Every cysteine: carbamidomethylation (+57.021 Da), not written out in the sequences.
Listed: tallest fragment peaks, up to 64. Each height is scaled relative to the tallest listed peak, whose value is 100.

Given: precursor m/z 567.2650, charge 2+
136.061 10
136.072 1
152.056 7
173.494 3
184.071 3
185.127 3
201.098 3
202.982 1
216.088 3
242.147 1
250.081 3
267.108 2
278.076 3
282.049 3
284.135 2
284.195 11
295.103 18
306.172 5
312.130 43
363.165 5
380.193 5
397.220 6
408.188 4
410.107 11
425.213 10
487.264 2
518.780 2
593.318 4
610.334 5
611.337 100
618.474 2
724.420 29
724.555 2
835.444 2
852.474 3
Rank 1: S[+79.9663]NQIPTEVR[+10.0083], probability 0.99
Molecular formula: C37[13C]6H75N10[15N]4O19P | Monoisotopic mass: 1132.5153 Da | Precursor mass error: +0.1 ppm | Measured neutral mass: 1132.515 Da | Order taken from the database: S1-N2, P5-E7
Annotated peaks: b2-H3PO4 184.071; y1 185.127; int QI 242.147; b2 282.049; y2 284.195; y5++ 306.172; b3-H3PO4 312.130; b3 410.107; b4-H3PO4 425.213; y5 611.337; y6 724.420; y7 852.474

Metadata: In terms of species, the sample is from Homo sapiens. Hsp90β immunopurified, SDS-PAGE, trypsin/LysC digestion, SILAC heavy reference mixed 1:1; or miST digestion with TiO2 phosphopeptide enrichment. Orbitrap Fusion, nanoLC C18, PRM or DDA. For these measurements the instrument was Orbitrap Fusion.